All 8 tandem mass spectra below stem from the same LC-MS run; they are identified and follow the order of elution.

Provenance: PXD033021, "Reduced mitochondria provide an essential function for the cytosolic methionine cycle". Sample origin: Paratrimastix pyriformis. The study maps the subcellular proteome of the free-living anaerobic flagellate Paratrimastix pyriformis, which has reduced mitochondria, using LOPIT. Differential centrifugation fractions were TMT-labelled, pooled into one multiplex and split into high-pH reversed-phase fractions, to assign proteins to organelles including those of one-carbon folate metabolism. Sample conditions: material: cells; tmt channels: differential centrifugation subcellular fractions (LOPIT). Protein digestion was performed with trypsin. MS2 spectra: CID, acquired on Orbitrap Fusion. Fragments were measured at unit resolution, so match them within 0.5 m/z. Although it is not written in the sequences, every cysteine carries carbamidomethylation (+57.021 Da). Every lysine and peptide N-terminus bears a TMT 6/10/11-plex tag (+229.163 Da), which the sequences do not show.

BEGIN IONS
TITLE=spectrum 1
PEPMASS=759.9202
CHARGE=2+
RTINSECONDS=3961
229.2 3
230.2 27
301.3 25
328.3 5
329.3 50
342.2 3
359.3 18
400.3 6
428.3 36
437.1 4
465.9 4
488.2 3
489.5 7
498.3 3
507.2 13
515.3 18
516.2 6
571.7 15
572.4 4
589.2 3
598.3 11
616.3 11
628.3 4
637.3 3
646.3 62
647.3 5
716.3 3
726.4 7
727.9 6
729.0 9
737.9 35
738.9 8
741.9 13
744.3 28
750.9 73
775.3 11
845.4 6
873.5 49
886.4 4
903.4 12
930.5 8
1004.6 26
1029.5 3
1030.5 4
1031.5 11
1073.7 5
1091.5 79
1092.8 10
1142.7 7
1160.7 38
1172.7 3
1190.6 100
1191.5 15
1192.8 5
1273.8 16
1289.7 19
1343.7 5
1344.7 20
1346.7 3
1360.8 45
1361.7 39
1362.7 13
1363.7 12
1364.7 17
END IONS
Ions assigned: 1190.6 y11; 1091.5 y10; 750.9 prec-H2O(2+); 646.3 y6; 329.3 b1; 873.5 b6; 1160.7 b9; 428.3 b2; 744.3 b5; 1004.6 y9; 301.3 a1; 1344.7 b11; 359.3 y3; 515.3 b3; 1273.8 b10; 1191.5 y11 13C; 903.4 y8; 616.3 b4; 598.3 b4-H2O; 1031.5 b8; 775.3 y7; 930.5 b7; 726.4 b5-H2O; 1142.7 b9-H2O; 845.4 a6; 516.2 b3 13C; 400.3 a2; 647.3 y6 13C; 1073.7 y10-H2O; 886.4 y8-NH3; 628.3 y6-H2O; 498.3 b3-NH3; 589.2 y5; 229.2 y2-NH3; 1172.7 y11-H2O; 342.2 y3-NH3; 488.2 y4
Peptide call: VVSTQEGTELAR 0.99
Chemical formula: C61[13C]4H112N17[15N]O23
Neutral mass: 1517.826 Da

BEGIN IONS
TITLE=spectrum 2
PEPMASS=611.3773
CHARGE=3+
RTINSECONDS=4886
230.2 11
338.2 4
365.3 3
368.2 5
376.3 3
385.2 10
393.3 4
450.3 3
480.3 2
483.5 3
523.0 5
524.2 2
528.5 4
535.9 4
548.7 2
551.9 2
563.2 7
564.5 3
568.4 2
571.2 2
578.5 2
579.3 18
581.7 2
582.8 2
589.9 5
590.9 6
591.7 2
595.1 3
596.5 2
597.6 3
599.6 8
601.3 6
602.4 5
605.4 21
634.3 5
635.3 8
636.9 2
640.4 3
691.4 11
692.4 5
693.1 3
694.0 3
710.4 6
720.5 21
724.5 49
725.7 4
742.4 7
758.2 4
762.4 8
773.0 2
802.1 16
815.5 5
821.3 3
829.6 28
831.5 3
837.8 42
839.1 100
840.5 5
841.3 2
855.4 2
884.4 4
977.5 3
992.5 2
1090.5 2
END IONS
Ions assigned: 724.5 b10(2+) or y4-H2O; 829.6 b12(2+); 605.4 prec-H2O(3+); 720.5 y12(2+); 691.4 b5; 385.2 y3; 599.6 y9(2+); 762.4 b6; 635.3 y10(2+); 563.2 b3; 742.4 y4; 634.3 b4; 692.4 b5 13C; 368.2 y3-NH3; 393.3 b1; 535.9 y7(2+); 450.3 b2; 977.5 b8; 365.3 a1; 1090.5 b9; 773.0 b11(2+)
Peptide call: YGLAGASQIKPIR 0.99
Chemical formula: C78[13C]8H144N20[15N]2O21
Neutral mass: 1831.110 Da

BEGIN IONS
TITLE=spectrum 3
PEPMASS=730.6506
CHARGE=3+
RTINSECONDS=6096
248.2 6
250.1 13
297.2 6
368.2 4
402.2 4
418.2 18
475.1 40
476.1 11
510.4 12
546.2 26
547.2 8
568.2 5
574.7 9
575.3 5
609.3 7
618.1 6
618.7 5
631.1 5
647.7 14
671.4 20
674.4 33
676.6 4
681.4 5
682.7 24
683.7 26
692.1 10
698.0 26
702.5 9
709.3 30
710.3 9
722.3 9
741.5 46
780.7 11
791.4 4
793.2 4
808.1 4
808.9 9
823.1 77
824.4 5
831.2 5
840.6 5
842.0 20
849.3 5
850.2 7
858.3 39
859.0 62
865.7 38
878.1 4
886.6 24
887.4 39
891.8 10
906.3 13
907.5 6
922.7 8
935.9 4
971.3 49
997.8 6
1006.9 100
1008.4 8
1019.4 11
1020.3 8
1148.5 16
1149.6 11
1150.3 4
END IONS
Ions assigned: 1006.9 b17(2+); 823.1 b12(2+); 971.3 b16(2+); 741.5 b11(2+); 475.1 y5; 887.4 b14(2+); 858.3 b13(2+); 709.3 y7; 546.2 y6; 682.7 b10-H2O(2+); 418.2 y4; 1148.5 b8; 906.3 b6; 250.1 y2; 510.4 b7(2+); 1149.6 b8 13C; 1019.4 b7; 476.1 y5 13C; 692.1 b10(2+); 710.3 y7 13C; 1020.3 b7 13C; 547.2 y6 13C; 609.3 b9-H2O(2+); 907.5 b6 13C; 791.4 b5
Peptide call: GTNECDIESM[+15.9949]VYAGPAAC 0.90
Chemical formula: C86[13C]4H141N22[15N]O34S3
Neutral mass: 2188.930 Da

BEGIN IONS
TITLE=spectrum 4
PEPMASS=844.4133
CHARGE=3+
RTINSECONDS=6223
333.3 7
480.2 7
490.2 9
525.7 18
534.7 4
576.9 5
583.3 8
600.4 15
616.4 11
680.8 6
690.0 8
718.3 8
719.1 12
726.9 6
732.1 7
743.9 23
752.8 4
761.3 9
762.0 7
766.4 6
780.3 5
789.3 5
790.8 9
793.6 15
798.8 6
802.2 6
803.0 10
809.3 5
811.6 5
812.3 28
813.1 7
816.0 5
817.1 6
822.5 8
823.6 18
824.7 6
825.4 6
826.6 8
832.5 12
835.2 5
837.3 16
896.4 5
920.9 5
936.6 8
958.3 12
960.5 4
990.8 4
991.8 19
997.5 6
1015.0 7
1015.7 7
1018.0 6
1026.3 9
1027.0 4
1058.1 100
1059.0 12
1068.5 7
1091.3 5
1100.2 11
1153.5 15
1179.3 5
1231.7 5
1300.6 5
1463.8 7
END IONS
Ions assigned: 837.3 y8; 1153.5 y11; 600.4 b4; 1100.2 b19(2+); 616.4 b10(2+); 1026.3 b18(2+); 690.0 b11(2+); 936.6 y9; 480.2 y4; 1068.5 b9; 333.3 y3; 1463.8 y13; 997.5 b8; 1231.7 b10; 1179.3 b21(2+); 1300.6 y12; 780.3 y7; 896.4 b7
Peptide call: VLGTPQATAYM[+15.9949]GCVGNDAFGTR 0.99
Chemical formula: C105[13C]4H172N29[15N]O35S2
Neutral mass: 2530.218 Da

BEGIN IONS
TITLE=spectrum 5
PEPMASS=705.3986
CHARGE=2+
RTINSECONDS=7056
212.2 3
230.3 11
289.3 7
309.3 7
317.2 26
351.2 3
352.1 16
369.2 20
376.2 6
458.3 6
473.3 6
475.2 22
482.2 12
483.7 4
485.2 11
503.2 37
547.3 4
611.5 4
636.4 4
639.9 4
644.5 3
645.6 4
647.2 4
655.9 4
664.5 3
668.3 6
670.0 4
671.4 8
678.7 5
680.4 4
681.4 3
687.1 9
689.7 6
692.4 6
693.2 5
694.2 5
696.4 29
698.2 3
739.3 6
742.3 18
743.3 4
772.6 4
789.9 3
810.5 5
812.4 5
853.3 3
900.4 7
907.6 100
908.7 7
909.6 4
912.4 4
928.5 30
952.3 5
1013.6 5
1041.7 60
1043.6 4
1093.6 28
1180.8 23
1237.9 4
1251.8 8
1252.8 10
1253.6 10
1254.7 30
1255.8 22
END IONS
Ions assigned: 907.6 y8; 1041.7 b7; 503.2 b2; 928.5 b6; 696.4 prec-H2O(2+); 1093.6 y9; 317.2 b1; 475.2 a2; 369.2 y3; 742.3 b5; 352.1 y3-NH3; 482.2 y4; 485.2 b2-H2O; 671.4 b4; 289.3 a1; 908.7 y8 13C; 668.3 y5; 810.5 y7; 1013.6 a7; 743.3 b5 13C; 547.3 y9(2+); 351.2 y3-H2O
Peptide call: SWPAAWLPPR 0.99
Chemical formula: C66[13C]4H101N16[15N]O14
Neutral mass: 1408.783 Da

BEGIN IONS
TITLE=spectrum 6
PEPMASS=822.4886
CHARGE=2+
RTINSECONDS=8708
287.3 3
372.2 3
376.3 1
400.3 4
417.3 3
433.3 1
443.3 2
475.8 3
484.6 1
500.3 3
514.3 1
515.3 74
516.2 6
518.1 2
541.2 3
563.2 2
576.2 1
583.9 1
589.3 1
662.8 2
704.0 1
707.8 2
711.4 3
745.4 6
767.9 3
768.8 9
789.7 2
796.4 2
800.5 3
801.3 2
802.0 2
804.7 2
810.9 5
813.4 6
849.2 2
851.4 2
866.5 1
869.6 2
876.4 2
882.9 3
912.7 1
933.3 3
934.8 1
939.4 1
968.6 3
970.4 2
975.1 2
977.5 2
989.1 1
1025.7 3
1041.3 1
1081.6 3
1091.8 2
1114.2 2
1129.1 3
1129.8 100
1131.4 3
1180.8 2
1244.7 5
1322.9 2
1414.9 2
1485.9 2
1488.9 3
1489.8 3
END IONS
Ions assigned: 1129.8 y11; 515.3 b3; 768.8 b6; 813.4 prec-H2O(2+); 516.2 b3 13C; 1244.7 y12; 400.3 b2; 287.3 b1; 372.2 a2; 711.4 b5; 968.6 b8; 1081.6 b9; 869.6 b7; 1322.9 b12; 1180.8 b10; 851.4 b7-H2O
Peptide call: GLDPVGTVIVAAFR 0.99
Chemical formula: C73[13C]4H127N18[15N]O20
Neutral mass: 1642.963 Da

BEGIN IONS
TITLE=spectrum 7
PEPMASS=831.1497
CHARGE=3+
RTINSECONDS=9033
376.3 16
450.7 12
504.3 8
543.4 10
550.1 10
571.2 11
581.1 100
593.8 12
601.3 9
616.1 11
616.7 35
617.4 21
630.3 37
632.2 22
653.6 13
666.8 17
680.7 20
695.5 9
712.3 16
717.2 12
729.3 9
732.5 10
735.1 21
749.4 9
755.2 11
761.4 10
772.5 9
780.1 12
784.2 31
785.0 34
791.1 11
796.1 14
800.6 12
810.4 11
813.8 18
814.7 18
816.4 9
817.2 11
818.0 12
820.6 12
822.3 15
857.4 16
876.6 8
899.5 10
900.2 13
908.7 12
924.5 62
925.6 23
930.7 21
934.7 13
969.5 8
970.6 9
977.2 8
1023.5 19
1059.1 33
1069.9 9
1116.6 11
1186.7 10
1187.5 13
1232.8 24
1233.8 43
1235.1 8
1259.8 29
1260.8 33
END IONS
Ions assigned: 581.1 b9(2+); 630.3 b4 or b10(2+); 616.7 y9(2+); 784.2 b13-H2O(2+); 1259.8 b10; 1232.8 y9; 632.2 y4; 930.7 b15(2+); 376.3 y1; 800.6 b6; 899.5 b7; 761.4 y5-H2O; 543.4 b3; 504.3 y3
Peptide call: TIVSGLVNFVPVEQFQGAK 0.90
Chemical formula: C110[13C]8H189N25[15N]2O31
Neutral mass: 2490.427 Da

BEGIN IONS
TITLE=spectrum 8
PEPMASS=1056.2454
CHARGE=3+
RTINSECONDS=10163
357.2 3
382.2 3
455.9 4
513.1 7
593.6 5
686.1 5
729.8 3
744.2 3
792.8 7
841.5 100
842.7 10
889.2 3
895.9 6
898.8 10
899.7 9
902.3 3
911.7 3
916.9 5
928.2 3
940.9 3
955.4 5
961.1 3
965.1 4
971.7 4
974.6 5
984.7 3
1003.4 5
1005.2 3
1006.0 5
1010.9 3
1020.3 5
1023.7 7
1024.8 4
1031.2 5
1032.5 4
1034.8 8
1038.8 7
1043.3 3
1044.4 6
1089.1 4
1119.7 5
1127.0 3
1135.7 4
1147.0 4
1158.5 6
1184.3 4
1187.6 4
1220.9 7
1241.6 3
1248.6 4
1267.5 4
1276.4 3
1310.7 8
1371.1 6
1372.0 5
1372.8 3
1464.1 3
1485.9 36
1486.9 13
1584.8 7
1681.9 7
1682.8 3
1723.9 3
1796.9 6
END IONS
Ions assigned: 841.5 y14(2+); 1485.9 b11; 1486.9 b11 13C; 898.8 y15(2+); 1681.9 y14; 1023.7 b7; 1584.8 y13; 1796.9 y15; 1119.7 y8; 1682.8 y14 13C; 889.2 b14(2+)
Peptide call: EIPPPFIYAIDPPPGITGPELDTMK 0.90
Chemical formula: C143[13C]8H234N28[15N]2O41S
Neutral mass: 3165.714 Da